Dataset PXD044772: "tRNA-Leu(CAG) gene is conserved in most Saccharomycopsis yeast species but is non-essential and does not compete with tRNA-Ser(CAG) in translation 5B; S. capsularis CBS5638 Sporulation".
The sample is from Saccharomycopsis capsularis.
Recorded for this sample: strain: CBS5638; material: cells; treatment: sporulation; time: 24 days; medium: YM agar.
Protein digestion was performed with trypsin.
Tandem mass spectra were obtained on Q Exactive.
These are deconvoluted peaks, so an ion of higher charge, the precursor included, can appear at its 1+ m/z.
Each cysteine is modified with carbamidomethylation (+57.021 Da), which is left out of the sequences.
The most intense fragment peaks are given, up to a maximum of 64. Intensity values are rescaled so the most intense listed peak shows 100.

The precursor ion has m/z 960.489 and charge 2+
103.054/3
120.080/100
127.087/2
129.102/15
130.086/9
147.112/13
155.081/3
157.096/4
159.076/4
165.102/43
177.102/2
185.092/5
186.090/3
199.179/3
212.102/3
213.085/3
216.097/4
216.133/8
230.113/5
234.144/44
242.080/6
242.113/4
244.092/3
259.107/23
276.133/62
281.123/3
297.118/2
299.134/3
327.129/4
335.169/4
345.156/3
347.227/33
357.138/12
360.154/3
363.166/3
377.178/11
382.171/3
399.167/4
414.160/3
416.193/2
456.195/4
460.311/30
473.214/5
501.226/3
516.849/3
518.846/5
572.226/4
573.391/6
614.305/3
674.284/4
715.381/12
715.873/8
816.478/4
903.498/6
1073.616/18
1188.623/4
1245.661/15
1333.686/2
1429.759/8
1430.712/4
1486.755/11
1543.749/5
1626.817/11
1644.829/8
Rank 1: FQTGGPSGDLGSNEILLSK
Match confidence: very high
PTMs: none
Formula: C83H134N22O30
Calculated mass: 1918.9636 Da
Matched intensity: 77%
Cleavages seen: 12 of 18
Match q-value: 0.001
Source protein: NAD-specific glutamate dehydrogenase (DASC09_004470, A0AAV5QET8)
Position in protein: 823-841
Residues whose order the peaks leave open: F1-Q2, P6-S7, G8-D9, L10-S12, N13-E14
Annotation: immonium F = 120.080; b2 = 276.133; y2 = 234.144; y3 = 347.227; y4 = 460.311; b2-NH3 = 259.107; y10 = 1073.616; y12 = 1245.661; y1-H2O = 129.102; y1 = 147.112; internal PSGD = 357.138; y14^2 = 715.381; y15 = 1486.755; b3 = 377.178; y17-H2O = 1626.817; y1-NH3 = 130.086; y17 = 1644.829; y2-H2O = 216.133; y14 = 1429.759; y5 = 573.391; b5-H2O = 473.214; internal QT = 230.113; internal PS = 185.092; internal GPS = 242.113; internal TGG = 216.097; y7 = 816.478; internal PS-CO = 157.096; internal TG = 159.076; internal GP = 155.081; internal GGP = 212.102; internal NE = 244.092; internal GGPS = 299.134; b3-NH3 = 360.154; internal GP-CO = 127.087; b4-H2O = 416.193